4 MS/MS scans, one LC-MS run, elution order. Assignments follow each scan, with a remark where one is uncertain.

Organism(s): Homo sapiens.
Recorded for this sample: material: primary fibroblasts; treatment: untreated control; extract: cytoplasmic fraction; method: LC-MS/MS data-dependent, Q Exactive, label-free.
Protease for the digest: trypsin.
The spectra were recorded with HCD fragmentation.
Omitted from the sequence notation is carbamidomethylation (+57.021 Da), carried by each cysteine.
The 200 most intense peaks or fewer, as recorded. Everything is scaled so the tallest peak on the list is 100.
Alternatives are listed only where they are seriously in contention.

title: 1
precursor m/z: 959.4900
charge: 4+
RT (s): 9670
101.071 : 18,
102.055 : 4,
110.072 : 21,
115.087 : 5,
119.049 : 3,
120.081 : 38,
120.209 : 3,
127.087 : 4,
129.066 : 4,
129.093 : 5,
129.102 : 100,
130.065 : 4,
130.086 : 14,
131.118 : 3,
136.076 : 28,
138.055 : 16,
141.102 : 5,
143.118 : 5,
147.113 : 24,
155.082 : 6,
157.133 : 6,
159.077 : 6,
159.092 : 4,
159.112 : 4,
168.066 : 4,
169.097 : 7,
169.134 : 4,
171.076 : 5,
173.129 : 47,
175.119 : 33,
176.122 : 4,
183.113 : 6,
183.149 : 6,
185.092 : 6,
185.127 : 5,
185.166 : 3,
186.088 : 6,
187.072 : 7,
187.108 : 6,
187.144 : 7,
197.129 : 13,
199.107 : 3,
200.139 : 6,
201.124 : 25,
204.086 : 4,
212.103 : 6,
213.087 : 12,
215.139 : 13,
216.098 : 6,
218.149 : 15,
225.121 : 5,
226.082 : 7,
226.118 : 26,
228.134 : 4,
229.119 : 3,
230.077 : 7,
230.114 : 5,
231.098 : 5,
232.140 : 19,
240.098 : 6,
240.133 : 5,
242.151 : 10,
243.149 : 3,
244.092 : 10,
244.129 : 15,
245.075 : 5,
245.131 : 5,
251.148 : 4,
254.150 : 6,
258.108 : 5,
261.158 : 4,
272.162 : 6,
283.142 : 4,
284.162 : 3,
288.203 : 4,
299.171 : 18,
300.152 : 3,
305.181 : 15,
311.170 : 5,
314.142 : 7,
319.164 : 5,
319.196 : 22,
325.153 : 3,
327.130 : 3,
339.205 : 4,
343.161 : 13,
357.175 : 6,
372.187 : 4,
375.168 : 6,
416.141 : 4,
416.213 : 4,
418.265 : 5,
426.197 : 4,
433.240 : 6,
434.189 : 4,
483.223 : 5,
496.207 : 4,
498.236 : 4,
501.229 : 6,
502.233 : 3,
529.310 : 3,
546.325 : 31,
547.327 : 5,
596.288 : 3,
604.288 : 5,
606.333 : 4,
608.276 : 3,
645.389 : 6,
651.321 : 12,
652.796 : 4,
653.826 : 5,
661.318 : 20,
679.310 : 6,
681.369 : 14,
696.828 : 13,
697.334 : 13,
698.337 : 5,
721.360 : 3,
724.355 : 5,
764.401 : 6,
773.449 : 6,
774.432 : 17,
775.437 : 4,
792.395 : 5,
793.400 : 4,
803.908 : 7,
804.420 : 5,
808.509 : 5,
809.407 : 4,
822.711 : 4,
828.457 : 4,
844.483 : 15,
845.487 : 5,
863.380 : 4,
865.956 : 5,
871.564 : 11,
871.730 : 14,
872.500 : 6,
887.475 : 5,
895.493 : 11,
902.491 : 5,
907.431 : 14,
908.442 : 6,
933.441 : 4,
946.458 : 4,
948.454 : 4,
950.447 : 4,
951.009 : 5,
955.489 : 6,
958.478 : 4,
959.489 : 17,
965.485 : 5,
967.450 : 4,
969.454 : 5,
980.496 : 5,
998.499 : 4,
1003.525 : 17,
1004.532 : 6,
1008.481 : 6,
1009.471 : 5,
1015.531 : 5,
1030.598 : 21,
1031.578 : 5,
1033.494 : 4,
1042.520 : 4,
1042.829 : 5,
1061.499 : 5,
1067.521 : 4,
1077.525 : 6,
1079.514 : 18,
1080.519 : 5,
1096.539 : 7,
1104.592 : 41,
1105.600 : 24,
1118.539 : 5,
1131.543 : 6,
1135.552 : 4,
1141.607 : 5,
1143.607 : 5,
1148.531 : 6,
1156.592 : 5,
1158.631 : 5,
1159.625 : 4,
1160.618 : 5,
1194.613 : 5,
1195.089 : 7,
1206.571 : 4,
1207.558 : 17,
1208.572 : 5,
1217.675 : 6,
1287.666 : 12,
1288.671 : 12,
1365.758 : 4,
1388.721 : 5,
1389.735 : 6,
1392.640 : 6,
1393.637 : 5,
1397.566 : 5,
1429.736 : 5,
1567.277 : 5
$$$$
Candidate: ADLQNHLDTAQNALQDKQQELN[Deamidated]KITTQLDQVTAK, probability 70% or ADLQNHLDTAQNALQDKQQELNKITTQLDQVTAK selected as M+1, probability 10% or ADLQNHLDTAQNALQDKQQ[Deamidated]ELNKITTQLDQVTAK, probability 5% or ADLQNHLDTAQNALQDKQ[Deamidated]QELNKITTQLDQVTAK, probability 5%
From protein: Early endosome antigen 1 (EEA1, Q15075)
Protein's organism: Homo sapiens
Marked peaks (best match): 101.07 imm. Q, 102.06 imm. E, 110.07 imm. H, 129.10 y1-H2O, 130.09 y1-NH3, 147.11 y1, 159.08 a2, 187.07 b2, 200.14 y2-H2O, 201.12 y2-NH3, 218.15 y2, 272.16 a3, 299.17 int NAL, 300.15 b3, 319.20 y3, 343.16 int DQV, 357.18 int DLQ, 372.19 int QDK, 418.27 y4, 546.33 y5, 547.33 y5 M+1, 604.29 b11++, 651.32 a6, 652.80 b12-NH3++, 661.32 b12++, 679.31 b6, 696.83 b13++, 697.33 b13++ M+1, 764.40 a7, 774.43 y7, 775.44 y7 M+1, 792.40 b7, 793.40 b7 M+1, 902.49 y8, 907.43 b8, 908.44 b8 M+1, 959.49 p++++, 1003.53 y9, 1004.53 y9 M+1, 1008.48 b9, 1061.50 b10-H2O, 1079.51 b10, 1080.52 b10 M+1, 1104.59 y10, 1105.60 y10 M+1, 1131.54 b20++, 1156.59 y20-H2O++, 1207.56 b11, 1208.57 b11 M+1, 1217.68 y11, 1392.64 b13, 1393.64 b13 M+1

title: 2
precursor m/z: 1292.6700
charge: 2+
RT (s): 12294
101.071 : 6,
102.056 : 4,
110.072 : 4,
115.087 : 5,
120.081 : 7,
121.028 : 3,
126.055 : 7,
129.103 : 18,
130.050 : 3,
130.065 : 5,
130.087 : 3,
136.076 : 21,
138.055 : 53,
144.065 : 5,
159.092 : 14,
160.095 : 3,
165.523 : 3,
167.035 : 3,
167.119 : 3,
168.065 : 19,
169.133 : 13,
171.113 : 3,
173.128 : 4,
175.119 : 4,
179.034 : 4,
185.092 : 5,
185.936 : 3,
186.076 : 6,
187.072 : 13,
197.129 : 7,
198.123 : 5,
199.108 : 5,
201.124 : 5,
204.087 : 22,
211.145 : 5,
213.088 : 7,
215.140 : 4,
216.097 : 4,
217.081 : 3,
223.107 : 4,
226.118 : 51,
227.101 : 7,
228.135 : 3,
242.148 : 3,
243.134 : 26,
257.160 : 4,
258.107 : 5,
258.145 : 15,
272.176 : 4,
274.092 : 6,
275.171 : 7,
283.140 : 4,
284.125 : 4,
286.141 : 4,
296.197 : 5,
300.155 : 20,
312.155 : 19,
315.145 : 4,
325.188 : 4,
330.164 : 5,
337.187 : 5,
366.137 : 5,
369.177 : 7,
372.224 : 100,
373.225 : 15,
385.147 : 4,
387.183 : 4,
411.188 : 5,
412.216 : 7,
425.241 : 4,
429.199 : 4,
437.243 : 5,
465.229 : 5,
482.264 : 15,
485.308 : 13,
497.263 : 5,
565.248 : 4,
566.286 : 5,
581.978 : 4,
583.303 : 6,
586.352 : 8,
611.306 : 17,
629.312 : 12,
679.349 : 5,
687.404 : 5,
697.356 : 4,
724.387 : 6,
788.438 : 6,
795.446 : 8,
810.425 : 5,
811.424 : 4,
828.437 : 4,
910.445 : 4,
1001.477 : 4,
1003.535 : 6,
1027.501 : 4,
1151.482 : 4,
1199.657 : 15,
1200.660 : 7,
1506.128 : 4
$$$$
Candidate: GELESILWQAEQPVSQTTTLPQK selected as M+1, probability 90%
Chemical formula: C114H183N29O39
Monoisotopic mass: 2582.3228 Da
From protein: Prostacyclin synthase (PTGIS, Q16647)
Protein's organism: Homo sapiens
Order taken from the database: G1-E2, S5-I6, L7-W8, Q9-Q12, P13-V14, S15-Q16, Q22-K23
Marked peaks: 101.07 imm. Q, 102.06 imm. E, 129.10 y1-H2O, 130.09 y1-NH3, 159.09 imm. W, 160.10 imm. W M+1, 187.07 b2, 257.16 y2-H2O, 258.15 y2-NH3, 275.17 y2, 300.16 b3, 312.16 int LES-H2O, 325.19 int QPV, 330.16 int LES, 372.22 y3, 373.23 y3 M+1, 411.19 b4-H2O, 412.22 int QPVS, 429.20 b4, 485.31 y4, 586.35 y5, 611.31 b6-H2O, 629.31 b6, 687.40 y6, 724.39 b7-H2O, 788.44 y7, 828.44 y15++, 1003.54 y9, 1199.66 y11, 1200.66 y11 M+1

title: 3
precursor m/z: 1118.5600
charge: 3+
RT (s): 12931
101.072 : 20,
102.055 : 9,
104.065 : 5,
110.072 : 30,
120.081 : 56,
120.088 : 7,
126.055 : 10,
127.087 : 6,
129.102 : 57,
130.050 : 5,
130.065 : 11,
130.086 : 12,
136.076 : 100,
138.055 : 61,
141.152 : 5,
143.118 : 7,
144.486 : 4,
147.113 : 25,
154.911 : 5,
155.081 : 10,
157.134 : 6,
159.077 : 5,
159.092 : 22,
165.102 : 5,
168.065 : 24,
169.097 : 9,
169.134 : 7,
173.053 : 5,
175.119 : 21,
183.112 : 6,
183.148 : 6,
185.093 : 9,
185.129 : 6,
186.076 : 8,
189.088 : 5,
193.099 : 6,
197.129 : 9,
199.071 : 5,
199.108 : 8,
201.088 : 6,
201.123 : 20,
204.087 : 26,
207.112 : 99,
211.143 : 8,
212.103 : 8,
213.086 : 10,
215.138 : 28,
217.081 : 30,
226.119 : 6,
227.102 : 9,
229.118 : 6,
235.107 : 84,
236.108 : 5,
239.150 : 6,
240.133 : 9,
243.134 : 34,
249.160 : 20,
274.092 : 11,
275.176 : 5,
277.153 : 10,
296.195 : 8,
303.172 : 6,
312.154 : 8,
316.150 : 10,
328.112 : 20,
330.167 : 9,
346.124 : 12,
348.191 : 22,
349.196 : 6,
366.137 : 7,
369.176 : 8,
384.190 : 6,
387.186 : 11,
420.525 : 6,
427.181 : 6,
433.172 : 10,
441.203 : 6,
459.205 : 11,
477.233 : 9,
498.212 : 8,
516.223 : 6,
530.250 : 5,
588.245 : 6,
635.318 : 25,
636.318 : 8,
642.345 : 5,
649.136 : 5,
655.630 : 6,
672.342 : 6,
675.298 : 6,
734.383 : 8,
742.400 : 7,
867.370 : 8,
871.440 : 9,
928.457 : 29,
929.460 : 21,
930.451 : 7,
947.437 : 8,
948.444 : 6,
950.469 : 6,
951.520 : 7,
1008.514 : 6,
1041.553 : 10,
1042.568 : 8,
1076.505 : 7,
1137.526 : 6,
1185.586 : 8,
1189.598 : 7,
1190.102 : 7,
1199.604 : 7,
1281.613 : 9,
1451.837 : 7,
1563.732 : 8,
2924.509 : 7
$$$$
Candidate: AYLESEVAISEELVQ[Deamidated]KYSNSALGHVNCTIK, probability 55% or AYLESEVAISEELVQKYSNSALGHVNCTIK selected as M+1, probability 20% or AYLESEVAISEELVQKYSN[Deamidated]SALGHVNCTIK, probability 15%
From protein: Reticulon-4 (RTN4, Q9NQC3)
Protein's organism: Homo sapiens
Marked peaks (best match): 102.06 imm. E, 110.07 imm. H, 129.10 y1-H2O, 130.09 y1-NH3, 136.08 imm. Y, 147.11 y1, 207.11 a2, 235.11 b2, 236.11 b2 M+1, 312.15 int LES-H2O, 316.15 int SEV, 328.11 int ESE-H2O, 330.17 int LES, 346.12 int ESE, 348.19 b3, 349.20 b3 M+1, 387.19 int SEVA, 459.21 int LESE, 477.23 b4, 635.32 y5, 636.32 y5 M+1, 675.30 b6-H2O, 734.38 y6, 871.44 y7, 928.46 y8, 929.46 y8 M+1, 1008.51 y18-NH3++, 1041.55 y9, 1189.60 y21++, 1190.10 y21++ M+1, 1199.60 y11, 1563.73 y14

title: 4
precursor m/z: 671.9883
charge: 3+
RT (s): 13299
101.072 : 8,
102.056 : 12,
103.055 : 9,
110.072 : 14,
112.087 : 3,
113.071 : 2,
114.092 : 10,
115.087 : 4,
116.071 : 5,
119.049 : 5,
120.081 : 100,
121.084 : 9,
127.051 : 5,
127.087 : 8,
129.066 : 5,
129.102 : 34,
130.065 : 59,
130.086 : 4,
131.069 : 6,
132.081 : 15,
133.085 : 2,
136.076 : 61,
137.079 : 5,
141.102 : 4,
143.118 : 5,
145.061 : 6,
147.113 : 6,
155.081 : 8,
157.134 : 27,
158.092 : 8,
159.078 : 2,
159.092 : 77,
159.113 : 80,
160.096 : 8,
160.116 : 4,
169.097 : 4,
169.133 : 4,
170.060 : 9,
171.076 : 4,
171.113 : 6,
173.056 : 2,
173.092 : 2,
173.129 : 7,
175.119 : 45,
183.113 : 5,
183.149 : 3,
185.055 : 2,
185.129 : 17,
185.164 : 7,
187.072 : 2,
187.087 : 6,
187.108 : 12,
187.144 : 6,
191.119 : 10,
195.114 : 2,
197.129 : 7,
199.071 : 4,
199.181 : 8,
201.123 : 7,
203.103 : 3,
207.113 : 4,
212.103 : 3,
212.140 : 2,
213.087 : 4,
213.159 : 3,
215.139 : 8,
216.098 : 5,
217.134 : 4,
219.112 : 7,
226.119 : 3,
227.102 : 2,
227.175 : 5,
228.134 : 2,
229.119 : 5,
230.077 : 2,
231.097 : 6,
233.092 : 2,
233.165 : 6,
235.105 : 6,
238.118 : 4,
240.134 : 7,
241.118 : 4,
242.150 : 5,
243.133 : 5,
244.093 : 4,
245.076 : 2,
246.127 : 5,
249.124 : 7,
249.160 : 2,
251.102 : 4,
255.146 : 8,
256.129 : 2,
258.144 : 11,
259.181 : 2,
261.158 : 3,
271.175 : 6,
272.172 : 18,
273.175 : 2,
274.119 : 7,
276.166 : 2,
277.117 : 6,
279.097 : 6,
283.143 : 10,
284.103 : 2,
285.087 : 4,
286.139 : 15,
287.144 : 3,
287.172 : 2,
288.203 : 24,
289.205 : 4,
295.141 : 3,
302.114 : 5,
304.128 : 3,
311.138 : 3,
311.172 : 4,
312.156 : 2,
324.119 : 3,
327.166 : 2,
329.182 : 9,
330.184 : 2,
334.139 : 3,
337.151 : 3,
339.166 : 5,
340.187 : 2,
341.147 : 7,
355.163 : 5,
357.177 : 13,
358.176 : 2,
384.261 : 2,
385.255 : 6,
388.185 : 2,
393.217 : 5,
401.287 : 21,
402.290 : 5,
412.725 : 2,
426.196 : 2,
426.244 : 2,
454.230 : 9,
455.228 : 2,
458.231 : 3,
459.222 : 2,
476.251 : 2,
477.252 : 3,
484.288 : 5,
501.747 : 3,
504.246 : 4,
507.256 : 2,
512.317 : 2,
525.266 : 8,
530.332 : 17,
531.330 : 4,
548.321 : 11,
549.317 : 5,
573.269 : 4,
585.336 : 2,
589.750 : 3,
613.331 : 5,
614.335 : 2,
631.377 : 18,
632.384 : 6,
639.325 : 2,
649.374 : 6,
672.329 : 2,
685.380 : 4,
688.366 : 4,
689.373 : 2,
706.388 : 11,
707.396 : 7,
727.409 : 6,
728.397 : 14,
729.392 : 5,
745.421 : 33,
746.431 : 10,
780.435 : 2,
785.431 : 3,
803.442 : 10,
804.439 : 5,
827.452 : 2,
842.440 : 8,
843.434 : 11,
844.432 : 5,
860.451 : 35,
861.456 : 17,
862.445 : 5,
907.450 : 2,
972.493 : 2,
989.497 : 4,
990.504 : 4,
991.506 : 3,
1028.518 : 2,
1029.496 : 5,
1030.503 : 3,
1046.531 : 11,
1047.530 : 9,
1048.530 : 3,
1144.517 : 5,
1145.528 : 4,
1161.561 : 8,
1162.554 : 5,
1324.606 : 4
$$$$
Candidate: SVN[Deamidated]GLAFYDWDNTELIR, probability 99%
Chemical formula: C91H132N22O30
Monoisotopic mass: 2012.9480 Da
From protein: Coatomer subunit beta' (COPB2, P35606)
Protein's organism: Homo sapiens
Order taken from the database: S1-V2, N3-F7
Marked peaks: 102.06 imm. E, 112.09 imm. R-NH3, 120.08 imm. F, 121.08 imm. F M+1, 136.08 imm. Y, 137.08 imm. Y M+1, 143.12 int GL-CO, 145.06 int N[Deamidated]G-CO, 157.13 int LA-CO, 158.09 y1-NH3, 159.09 imm. W, 159.11 a2, 160.10 imm. W M+1, 160.12 a2 M+1, 169.10 b2-H2O, 171.11 int GL, 173.06 int N[Deamidated]G, 175.12 y1, 185.13 int LA, 187.11 b2, 191.12 int AF-CO, 199.18 int LI-CO, 203.10 int TE-CO, 213.09 int TE-H2O, 215.14 int EL-CO, 216.10 int NT, 219.11 int AF, 227.18 int LI, 230.08 int DN, 231.10 int TE, 242.15 int GLA, 243.13 int EL, 251.10 int YD-CO, 271.18 y2-NH3, 274.12 int DW-CO, 279.10 int YD, 283.14 int FY-CO, 286.14 int N[Deamidated]GL, 287.14 int N[Deamidated]GL M+1, 288.20 y2, 289.21 y2 M+1, 302.11 int DW, 311.14 int FY, 341.15 b4-H2O, 357.18 int N[Deamidated]GLA, 384.26 y3-NH3, 401.29 y3, 402.29 y3 M+1, 454.23 b5-H2O, 512.32 y4-H2O, 525.27 b6-H2O, 530.33 y4, 631.38 y5, 632.38 y5 M+1, 727.41 y6-H2O, 728.40 y6-NH3, 745.42 y6, 746.43 y6 M+1, 842.44 y7-H2O, 860.45 y7, 861.46 y7 M+1, 1028.52 y8-H2O, 1029.50 y8-NH3, 1030.50 y8-NH3 M+1, 1046.53 y8, 1047.53 y8 M+1, 1048.53 y8 M+2, 1144.52 y9-NH3, 1145.53 y9-NH3 M+1, 1161.56 y9, 1324.61 y10